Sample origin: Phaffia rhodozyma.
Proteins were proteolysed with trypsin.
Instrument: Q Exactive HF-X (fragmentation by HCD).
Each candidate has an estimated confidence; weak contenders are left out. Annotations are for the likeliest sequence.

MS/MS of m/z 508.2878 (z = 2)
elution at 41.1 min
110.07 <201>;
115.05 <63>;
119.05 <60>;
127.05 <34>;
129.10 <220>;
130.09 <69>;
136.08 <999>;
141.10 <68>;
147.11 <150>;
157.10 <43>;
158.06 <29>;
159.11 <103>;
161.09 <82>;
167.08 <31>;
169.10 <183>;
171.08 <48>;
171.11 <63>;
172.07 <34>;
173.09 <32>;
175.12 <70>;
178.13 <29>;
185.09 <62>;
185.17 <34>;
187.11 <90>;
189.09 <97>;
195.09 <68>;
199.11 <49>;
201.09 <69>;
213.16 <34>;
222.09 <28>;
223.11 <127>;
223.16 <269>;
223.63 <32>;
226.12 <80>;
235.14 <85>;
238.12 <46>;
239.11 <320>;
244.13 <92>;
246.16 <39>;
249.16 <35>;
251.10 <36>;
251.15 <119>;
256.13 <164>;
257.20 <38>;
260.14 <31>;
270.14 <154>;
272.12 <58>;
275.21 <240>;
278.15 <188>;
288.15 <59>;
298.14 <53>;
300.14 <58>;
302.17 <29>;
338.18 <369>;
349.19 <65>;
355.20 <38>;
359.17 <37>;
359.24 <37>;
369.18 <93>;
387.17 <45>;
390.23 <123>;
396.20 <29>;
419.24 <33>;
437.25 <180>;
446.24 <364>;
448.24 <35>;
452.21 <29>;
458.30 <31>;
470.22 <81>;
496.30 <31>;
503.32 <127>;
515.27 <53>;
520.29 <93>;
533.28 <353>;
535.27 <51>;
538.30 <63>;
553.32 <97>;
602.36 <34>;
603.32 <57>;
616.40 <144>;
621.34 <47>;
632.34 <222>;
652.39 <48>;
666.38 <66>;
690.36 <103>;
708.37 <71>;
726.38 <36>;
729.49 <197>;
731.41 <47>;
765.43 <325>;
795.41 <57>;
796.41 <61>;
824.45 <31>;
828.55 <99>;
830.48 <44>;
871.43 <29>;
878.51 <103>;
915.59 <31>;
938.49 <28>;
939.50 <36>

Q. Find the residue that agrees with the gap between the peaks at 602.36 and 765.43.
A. The spacing of 163.07 matches tyrosine (Y), whose residue mass is 163.06.

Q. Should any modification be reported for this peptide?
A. Nope.

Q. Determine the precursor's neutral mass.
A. 1014.561 Da, from (m/z − 1.00728) × 2.

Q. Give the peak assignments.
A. y1+ +R at 175.12 | y5+ at 602.36 | y6+ +Y at 765.43 | y7+ +I at 878.51 | b2+ +HI at 251.15 | b3-H2O+ at 396.20 | a2+ at 223.16 | immonium H at 110.07 | immonium Y at 136.08

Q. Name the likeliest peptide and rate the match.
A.
- HIYLSNLR (prob. 95%)
Looks chimeric with: TPAEAINGTYIDKK (3+, m/z 507.60): y1+ at 147.11 | b2+ at 199.11 | b3+ at 270.14 | y2+ at 275.21 | y3+ at 390.23 | b5+ at 470.22 | y4+ at 503.32 | y5+ at 666.38 | y7+ at 824.45 | y8+ at 938.49